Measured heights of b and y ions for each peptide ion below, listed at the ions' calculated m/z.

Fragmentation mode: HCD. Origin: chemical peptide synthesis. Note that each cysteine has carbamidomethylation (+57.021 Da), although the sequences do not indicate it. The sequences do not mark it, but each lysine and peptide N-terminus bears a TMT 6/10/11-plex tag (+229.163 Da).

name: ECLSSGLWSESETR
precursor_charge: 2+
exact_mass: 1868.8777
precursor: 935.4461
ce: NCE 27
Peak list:
(175.119, 33) y1
(276.167, 100) y2
(359.213, 59) b1
(492.241, 54) y4
(519.243, 34) b2
(621.284, 8) y5
(632.328, 31) b3
(708.316, 21) y6
(719.360, 29) b4
(806.392, 21) b5
(863.413, 22) b6
(894.395, 24) y7
(976.497, 50) b7
(1064.501, 19) y9
(1151.533, 16) y10
(1162.576, 23) b8
(1238.565, 26) y11
(1249.608, 6) b9
(1351.649, 13) y12
(1378.651, 23) b10
(1465.683, 7) b11
(1511.679, 14) y13
(1594.726, 13) b12

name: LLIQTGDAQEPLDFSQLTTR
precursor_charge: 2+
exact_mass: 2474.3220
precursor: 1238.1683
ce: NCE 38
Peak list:
(175.119, 14) y1
(276.167, 5) y2
(343.254, 97) b1
(377.214, 7) y3
(456.338, 100) b2
(490.298, 5) y4
(569.422, 41) b3
(618.357, 3) y5
(697.481, 23) b4
(705.389, 5) y6
(798.529, 6) b5
(852.457, 45) y7
(855.550, 2) b6
(967.484, 3) y8
(970.577, 14) b7
(1041.614, 4) b8
(1169.673, 4) b9
(1177.621, 17) y10
(1298.715, 6) b10
(1306.664, 3) y11
(1434.722, 1) y12
(1505.759, 7) y13
(1677.808, 1) y15

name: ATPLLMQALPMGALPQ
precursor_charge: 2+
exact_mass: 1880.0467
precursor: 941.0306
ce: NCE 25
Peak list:
(147.076, 6) y1
(244.129, 100) y2
(357.213, 8) y3
(402.255, 2) b2
(612.392, 2) b4
(713.365, 15) y7
(725.476, 7) b5
(826.449, 1) y8
(856.516, 5) b6
(984.575, 4) b7
(1055.612, 15) b8
(1168.696, 75) b9
(1396.789, 2) b11
(1453.811, 2) b12
(1524.848, 8) b13
(1637.932, 24) b14

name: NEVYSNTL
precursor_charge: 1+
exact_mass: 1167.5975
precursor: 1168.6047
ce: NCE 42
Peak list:
(344.213, 52) b1
(473.256, 100) b2
(572.324, 20) b3
(735.387, 5) b4
(822.419, 1) b5

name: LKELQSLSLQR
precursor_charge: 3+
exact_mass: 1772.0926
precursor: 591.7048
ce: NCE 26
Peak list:
(175.119, 67) y1
(350.760, 17) b2 2+
(415.281, 67) b3 2+
(471.823, 83) b4 2+
(503.294, 17) y4
(535.852, 67) b5 2+
(579.368, 50) b6 2+
(635.910, 50) b7 2+
(679.426, 67) b8 2+
(703.410, 33) y6
(715.930, 33) y10 2+
(735.968, 50) b9 2+
(799.998, 100) b10 2+
(831.468, 33) y7
(944.552, 33) y8

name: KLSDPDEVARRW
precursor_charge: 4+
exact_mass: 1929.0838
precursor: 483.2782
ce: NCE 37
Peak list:
(294.218, 4) b1 2+
(344.206, 10) y5 2+
(350.760, 3) b2 2+
(361.198, 3) y2
(394.276, 4) b3 2+
(408.727, 30) y6 2+
(451.789, 100) b4 2+
(466.241, 2) y7 2+
(500.316, 2) b5 2+
(514.767, 66) y8 2+
(523.972, 2) b10 3+
(557.829, 39) b6 2+
(587.428, 1) b1
(588.336, 1) y4
(622.350, 13) b7 2+
(672.339, 2) y11 2+
(707.403, 1) b9 2+
(902.571, 2) b4
(1028.527, 1) y8

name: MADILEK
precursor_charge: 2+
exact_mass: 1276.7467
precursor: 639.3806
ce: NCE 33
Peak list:
(361.211, 39) b1
(376.276, 47) y1
(432.248, 21) b2
(505.318, 25) y2
(547.275, 100) b3
(618.402, 35) y3
(660.359, 31) b4
(731.486, 58) y4
(773.443, 19) b5
(846.513, 16) y5
(902.485, 19) b6
(917.551, 24) y6

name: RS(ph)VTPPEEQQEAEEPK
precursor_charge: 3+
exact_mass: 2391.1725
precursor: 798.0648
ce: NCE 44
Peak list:
(193.639, 3) b1 2+
(237.168, 1) y2 2+
(277.138, 9) b2 2+
(376.276, 28) y1
(386.271, 16) b1
(473.328, 100) y2
(474.249, 1) b6 2+
(538.771, 3) b7 2+
(553.270, 3) b2
(602.371, 10) y3
(603.292, 3) b8 2+
(667.321, 3) b9 2+
(731.414, 8) y4
(753.386, 3) b4
(802.451, 13) y5
(820.404, 1) y12 2+
(931.493, 4) y6
(1059.552, 1) y7
(1076.534, 1) b7

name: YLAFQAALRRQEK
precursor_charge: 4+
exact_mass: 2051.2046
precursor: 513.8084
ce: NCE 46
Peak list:
(253.163, 4) y2 2+
(376.276, 78) y1
(393.234, 65) b1
(395.243, 6) y4 2+
(492.626, 2) y10 3+
(505.318, 15) y2
(506.318, 78) b2
(516.305, 3) y11 3+
(554.000, 6) y12 3+
(565.354, 7) y7 2+
(577.355, 100) b3
(600.872, 6) y8 2+
(632.374, 13) b9 2+
(633.377, 22) y3
(664.902, 5) y9 2+
(724.423, 20) b4
(738.436, 3) y10 2+
(773.954, 4) y11 2+
(774.454, 4) b11 2+
(830.496, 3) y12 2+
(852.482, 4) b5

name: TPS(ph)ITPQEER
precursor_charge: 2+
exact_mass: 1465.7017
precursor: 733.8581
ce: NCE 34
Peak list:
(175.119, 41) y1
(304.162, 37) y2
(331.218, 100) b1
(428.271, 1) b2
(433.204, 4) y3
(658.315, 33) y5
(759.363, 13) y6
(872.447, 15) y7
(1136.498, 2) y9
(1163.555, 2) b8

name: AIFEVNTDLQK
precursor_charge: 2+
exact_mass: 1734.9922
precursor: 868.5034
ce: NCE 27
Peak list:
(301.207, 75) b1
(376.276, 50) y1
(414.291, 100) b2
(504.334, 25) y2
(561.360, 25) b3
(617.418, 100) y3
(690.402, 75) b4
(789.471, 50) b5
(947.536, 50) y6
(1046.604, 25) y7
(1119.588, 50) b8
(1322.715, 25) y9